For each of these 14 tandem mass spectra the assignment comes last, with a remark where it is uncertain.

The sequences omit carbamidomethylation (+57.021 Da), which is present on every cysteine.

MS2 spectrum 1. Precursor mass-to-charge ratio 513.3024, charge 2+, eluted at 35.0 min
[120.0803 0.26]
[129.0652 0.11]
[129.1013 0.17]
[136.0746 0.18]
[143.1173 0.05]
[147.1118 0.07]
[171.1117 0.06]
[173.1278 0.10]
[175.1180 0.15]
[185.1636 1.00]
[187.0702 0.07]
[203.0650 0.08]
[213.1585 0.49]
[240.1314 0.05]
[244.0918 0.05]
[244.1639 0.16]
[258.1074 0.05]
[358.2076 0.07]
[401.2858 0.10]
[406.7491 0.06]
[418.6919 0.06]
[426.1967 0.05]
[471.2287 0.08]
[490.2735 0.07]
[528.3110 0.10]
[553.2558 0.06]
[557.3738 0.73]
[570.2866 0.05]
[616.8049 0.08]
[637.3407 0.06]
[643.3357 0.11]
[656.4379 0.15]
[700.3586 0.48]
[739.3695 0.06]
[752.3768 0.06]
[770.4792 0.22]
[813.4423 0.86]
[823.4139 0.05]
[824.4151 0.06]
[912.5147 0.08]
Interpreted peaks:
185.1636,a2
813.4423,y8
213.1585,b2
700.3586,y7
129.1013,y1-18
244.1639,y2
643.3357,y6
528.3110,y5
912.5147,y9
147.1118,y1
358.2076,y3
171.1117,internal LG
143.1173,internal LG-28
Possible peptides:
1. LVLGDGLNPK [very high, 99%]

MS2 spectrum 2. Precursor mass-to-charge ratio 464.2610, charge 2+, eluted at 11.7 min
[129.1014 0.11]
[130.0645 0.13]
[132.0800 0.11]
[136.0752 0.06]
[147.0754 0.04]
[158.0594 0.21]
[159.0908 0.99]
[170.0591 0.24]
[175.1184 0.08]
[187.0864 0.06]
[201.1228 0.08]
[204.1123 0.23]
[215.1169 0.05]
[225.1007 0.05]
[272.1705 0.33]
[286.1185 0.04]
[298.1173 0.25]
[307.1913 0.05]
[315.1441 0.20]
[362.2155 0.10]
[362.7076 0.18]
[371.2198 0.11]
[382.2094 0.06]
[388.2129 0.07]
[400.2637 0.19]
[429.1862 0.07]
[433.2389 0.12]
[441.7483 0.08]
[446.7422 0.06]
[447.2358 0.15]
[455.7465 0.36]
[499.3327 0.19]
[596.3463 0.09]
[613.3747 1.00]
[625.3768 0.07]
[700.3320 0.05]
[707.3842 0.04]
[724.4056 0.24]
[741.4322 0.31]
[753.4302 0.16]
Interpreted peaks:
613.3747,y5
159.0908,imm(W)
455.7465,parent-17^2+
272.1705,y2
741.4322,y6
298.1173,b2-17
724.4056,y6-17
315.1441,b2
499.3327,y4
400.2637,y3
362.7076,y6-17^2+
371.2198,y6^2+
596.3463,y5-17
175.1184,y1
429.1862,b3
307.1913,y5^2+
Possible peptides:
1. WQNVKPR [very high, 99%]

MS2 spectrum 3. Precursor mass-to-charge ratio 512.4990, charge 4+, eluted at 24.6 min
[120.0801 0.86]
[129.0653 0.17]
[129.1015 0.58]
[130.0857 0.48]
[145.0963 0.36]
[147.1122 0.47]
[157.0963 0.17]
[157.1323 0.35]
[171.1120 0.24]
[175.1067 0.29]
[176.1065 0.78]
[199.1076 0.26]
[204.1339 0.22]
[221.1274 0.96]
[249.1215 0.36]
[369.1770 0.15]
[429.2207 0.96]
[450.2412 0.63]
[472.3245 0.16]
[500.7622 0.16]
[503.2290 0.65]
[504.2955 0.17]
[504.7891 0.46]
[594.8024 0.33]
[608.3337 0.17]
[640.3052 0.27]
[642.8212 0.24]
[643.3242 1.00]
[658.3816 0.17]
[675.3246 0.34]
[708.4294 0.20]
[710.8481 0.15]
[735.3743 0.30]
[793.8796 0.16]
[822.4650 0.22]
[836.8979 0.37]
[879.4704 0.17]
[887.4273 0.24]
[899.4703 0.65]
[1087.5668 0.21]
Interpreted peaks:
836.8979,y15^2+
175.1067,a2
642.8212,y11^2+
887.4273,y16^2+
658.3816,y6
472.3245,y4
Possible peptides:
1. TTATSSDVHDKMDGELIAR [high, 90%]

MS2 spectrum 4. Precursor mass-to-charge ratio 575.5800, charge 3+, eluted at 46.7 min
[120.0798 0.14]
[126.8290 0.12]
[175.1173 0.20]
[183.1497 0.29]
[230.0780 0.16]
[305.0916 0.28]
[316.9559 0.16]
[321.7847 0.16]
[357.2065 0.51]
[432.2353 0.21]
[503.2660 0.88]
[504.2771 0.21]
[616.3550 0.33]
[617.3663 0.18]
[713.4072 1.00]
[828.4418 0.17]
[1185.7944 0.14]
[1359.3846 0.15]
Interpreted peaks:
713.4072,y6
503.2660,y4
357.2065,y6^2+
616.3550,y5
305.0916,b3
432.2353,y3
175.1173,y1
828.4418,y7
230.0780,internal GGD
120.0798,imm(F)
Possible peptides:
1. SCGFGCNGGDPLAAWR [high, 90%]

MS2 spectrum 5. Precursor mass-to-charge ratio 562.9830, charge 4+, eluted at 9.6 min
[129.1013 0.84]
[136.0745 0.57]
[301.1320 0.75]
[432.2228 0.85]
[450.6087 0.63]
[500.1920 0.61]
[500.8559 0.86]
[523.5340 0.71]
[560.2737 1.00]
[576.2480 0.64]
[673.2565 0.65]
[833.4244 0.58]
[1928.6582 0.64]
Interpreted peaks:
560.2737,y4
432.2228,y3
301.1320,b2
673.2565,b10^2+
136.0745,imm(Y)
Possible peptides:
1. YHHMQDRDDM[Oxidation]QSEQQER [low, 50%]
2. YHHM[Oxidation]QDRDDMQSEQQER [low, 40%]

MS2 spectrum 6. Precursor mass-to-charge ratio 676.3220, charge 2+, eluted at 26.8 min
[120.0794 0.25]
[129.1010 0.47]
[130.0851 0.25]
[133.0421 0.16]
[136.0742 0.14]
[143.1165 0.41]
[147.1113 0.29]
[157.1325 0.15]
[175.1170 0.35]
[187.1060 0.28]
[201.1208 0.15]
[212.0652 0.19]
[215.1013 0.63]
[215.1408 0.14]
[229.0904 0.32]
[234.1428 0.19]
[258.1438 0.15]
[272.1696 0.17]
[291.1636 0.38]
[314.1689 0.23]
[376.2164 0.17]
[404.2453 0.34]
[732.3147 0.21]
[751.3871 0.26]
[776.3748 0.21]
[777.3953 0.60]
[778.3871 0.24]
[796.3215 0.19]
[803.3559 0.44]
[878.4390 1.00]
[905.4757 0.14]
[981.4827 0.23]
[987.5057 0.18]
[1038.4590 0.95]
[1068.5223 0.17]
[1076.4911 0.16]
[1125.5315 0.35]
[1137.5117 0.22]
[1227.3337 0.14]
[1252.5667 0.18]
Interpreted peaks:
878.4390,y9
1038.4590,y10
215.1013,b2
777.3953,y8
129.1010,y1-18
291.1636,y3
404.2453,y4
147.1113,y1
187.1060,a2
130.0851,y1-17
314.1689,b3
1137.5117,y11
234.1428,y2
1252.5667,y12
133.0421,imm(C(cam))
258.1438,internal IGS
Possible peptides:
1. VDVCTGCGVIGSK [very high, 99%]

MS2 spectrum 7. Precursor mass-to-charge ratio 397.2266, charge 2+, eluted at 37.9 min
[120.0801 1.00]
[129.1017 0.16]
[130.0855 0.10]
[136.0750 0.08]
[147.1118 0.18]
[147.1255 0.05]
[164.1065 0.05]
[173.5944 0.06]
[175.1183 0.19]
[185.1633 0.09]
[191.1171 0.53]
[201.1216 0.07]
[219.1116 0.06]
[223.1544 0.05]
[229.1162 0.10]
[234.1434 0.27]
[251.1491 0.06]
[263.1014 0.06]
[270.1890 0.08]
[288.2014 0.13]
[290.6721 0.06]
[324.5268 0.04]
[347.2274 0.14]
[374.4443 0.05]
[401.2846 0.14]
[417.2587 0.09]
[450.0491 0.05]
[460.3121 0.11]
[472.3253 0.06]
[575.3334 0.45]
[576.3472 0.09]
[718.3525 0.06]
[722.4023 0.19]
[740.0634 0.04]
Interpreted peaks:
120.0801,imm(F)
191.1171,a2
575.3334,y5
234.1434,y2
722.4023,y6
147.1118,y1
129.1017,y1-18
347.2274,y3
460.3121,y4
229.1162,internal DL
130.0855,y1-17
201.1216,internal LS
219.1116,b2
263.1014,internal FD
Possible peptides:
1. AFDLLSK [very high, 99%]

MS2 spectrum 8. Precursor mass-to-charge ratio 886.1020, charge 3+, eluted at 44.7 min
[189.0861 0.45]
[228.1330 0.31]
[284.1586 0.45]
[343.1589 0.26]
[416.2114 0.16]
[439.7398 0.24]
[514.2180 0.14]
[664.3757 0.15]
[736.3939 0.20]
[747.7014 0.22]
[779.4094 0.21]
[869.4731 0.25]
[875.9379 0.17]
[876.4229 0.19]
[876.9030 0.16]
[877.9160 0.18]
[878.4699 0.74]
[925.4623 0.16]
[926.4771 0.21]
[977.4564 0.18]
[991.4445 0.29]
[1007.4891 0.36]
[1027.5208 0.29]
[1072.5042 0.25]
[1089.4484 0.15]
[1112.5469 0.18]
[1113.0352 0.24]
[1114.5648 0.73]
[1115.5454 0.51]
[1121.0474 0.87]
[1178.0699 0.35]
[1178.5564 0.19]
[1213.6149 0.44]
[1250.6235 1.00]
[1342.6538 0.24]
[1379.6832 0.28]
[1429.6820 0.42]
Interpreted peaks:
1250.6235,y12
1121.0474,y20^2+
878.4699,y8
189.0861,b2
284.1586,b3-18
1178.0699,y21^2+
228.1330,internal LN
1379.6832,y13
343.1589,internal VNE
1072.5042,y19^2+
439.7398,y8^2+
1112.5469,y20-17^2+
875.9379,y16^2+
416.2114,b4
925.4623,y17^2+
Possible peptides:
1. STLNPMYVNEKEPSSTPTSLFGTR [high, 90%]

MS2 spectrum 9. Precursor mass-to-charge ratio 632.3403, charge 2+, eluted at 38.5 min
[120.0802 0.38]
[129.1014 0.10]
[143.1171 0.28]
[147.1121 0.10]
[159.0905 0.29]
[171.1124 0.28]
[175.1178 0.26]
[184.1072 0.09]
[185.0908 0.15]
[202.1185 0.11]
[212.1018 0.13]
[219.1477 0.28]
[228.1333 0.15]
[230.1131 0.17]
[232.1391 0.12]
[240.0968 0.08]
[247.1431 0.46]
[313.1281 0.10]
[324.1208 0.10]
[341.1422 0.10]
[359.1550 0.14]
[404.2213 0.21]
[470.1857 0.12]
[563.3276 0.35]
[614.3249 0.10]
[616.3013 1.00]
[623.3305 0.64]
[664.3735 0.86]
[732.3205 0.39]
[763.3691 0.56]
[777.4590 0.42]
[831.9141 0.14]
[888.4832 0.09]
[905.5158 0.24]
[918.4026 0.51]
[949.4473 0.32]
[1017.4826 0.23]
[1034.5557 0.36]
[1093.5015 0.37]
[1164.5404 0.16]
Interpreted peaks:
664.3735,y6
623.3305,parent-18^2+
777.4590,y7
120.0802,imm(F)
1034.5557,y9
563.3276,y5
175.1178,y1
905.5158,y8
230.1131,b2
359.1550,b3
212.1018,b2-18
470.1857,b4-17
202.1185,a2
341.1422,b3-18
888.4832,y8-17
Possible peptides:
1. QTEQITGFAIR [very high, 99%]

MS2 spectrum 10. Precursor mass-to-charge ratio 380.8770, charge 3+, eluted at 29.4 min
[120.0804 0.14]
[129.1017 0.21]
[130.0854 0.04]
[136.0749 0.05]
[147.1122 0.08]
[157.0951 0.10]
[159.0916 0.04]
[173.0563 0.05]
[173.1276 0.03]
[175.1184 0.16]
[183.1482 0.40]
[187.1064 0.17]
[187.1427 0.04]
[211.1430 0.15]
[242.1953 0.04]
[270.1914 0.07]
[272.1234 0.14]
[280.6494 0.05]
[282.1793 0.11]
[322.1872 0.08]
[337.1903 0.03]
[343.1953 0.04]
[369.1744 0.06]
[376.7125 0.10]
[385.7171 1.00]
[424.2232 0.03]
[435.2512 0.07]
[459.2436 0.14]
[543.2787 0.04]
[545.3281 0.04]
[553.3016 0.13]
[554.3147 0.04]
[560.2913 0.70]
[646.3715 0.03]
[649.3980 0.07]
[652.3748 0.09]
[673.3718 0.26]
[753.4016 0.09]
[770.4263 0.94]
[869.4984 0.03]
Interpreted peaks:
385.7171,y6^2+
770.4263,y6
560.2913,y4
183.1482,internal PI-28
673.3718,y5
129.1017,a2
175.1184,y1
211.1430,internal PI
459.2436,y3
272.1234,b3
120.0804,imm(F)
157.0951,b2
376.7125,y6-18^2+
753.4016,y6-17
322.1872,y2
435.2512,y7^2+
369.1744,internal GDVP
173.0563,internal GD
280.6494,y4^2+
337.1903,y5^2+
869.4984,y7
Possible peptides:
1. VGDVPITHFR [very high, 99%]

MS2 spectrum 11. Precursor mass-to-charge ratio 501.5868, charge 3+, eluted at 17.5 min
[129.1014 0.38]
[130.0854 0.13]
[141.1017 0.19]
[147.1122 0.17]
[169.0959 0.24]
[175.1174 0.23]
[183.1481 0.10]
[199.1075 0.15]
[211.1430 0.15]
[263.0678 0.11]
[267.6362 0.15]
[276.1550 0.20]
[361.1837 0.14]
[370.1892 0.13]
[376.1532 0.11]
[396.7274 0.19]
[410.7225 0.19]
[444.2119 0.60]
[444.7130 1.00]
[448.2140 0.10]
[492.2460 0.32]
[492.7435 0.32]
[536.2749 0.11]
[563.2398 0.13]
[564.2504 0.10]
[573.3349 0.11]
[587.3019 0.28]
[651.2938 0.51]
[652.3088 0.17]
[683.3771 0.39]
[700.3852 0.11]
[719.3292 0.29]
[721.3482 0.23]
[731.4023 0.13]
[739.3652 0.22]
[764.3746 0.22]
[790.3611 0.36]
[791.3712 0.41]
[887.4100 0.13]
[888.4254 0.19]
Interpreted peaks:
651.2938,y5
129.1014,y1-18
587.3019,y5-64
764.3746,y6
739.3652,b7
276.1550,y2
147.1122,y1
267.6362,b5-17^2+
361.1837,b7-18^2+
130.0854,y1-17
370.1892,b7^2+
536.2749,y4
376.1532,internal IDM[Oxidation]
700.3852,y6-64
Possible peptides:
1. KLHGDTSIDM[Oxidation]IEK [high, 90%]

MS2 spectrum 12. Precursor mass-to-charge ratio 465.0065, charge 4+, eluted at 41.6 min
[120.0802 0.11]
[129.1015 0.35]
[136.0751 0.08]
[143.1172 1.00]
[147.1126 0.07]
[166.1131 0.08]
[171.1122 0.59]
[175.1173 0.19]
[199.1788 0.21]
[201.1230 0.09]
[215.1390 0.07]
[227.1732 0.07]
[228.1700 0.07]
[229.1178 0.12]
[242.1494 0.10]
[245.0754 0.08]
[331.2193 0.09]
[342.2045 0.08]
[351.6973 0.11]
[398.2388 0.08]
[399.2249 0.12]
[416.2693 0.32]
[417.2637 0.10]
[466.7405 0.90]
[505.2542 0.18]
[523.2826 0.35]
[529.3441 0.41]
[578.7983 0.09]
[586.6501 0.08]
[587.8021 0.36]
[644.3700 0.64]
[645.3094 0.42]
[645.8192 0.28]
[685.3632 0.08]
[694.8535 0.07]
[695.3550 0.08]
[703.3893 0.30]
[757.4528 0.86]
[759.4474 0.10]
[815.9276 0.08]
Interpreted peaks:
466.7405,y7^2+
645.3094,y10^2+
587.8021,y9^2+
523.2826,y8^2+
175.1173,y1
351.6973,y5^2+
578.7983,y9-18^2+
331.2193,y2
586.6501,y14^3+
166.1131,y2^2+
685.3632,y5-17
695.3550,y11^2+ 13C
342.2045,b6^2+
694.8535,y11^2+
228.1700,b2
Possible peptides:
1. VKLQVDEITEEIERR [very high, 99%]

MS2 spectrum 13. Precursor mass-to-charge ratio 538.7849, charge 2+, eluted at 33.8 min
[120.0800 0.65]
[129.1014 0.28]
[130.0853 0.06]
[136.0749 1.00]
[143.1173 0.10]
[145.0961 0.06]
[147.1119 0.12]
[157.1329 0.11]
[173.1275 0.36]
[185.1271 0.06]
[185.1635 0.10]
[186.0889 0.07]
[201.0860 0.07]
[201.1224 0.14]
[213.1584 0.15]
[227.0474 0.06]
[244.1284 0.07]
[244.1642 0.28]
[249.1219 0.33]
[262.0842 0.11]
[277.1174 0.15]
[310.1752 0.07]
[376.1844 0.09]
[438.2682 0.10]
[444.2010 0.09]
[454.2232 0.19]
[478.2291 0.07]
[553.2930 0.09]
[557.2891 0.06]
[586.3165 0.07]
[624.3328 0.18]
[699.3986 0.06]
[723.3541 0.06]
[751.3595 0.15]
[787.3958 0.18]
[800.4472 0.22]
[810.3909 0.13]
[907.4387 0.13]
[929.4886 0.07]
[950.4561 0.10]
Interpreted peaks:
120.0800,imm(F)
249.1219,a2
129.1014,y1-18
244.1642,y2
800.4472,y7
277.1174,b2
147.1119,y1
586.3165,y5
929.4886,y8
699.3986,y6
130.0853,y1-17
Possible peptides:
1. FETIDNIPK [very high, 99%]

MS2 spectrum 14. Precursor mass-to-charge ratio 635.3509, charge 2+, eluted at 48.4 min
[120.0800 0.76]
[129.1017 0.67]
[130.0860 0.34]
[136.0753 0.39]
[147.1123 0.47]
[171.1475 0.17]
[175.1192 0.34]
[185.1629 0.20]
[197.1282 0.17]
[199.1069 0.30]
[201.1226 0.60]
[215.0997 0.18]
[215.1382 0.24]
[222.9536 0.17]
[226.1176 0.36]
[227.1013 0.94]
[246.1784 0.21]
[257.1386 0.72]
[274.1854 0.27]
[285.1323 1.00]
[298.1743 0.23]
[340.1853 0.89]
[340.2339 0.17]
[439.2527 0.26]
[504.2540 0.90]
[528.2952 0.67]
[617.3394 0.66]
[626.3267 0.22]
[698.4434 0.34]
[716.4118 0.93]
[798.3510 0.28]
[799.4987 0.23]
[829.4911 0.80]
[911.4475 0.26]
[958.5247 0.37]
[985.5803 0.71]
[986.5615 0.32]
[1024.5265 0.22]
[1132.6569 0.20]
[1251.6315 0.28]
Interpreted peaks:
285.1323,b2
340.1853,internal PEL
120.0800,imm(F)
257.1386,a2
985.5803,y8
129.1017,y1-18
147.1123,y1
130.0860,y1-17
698.4434,y6
798.3510,b6
911.4475,b7
799.4987,y7
1024.5265,b8
246.1784,y2
1132.6569,y9
Possible peptides:
1. HFWTPELLVK [very high, 99%]

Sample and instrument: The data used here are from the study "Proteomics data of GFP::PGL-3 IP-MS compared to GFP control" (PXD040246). Organism(s): Caenorhabditis elegans. Experimental condition: material: embryos; treatment: heat stress (26 °C); extract: GFP-Trap immunoprecipitation. The enzyme used for digestion was trypsin. Acquisition: HCD on Orbitrap Exploris 480.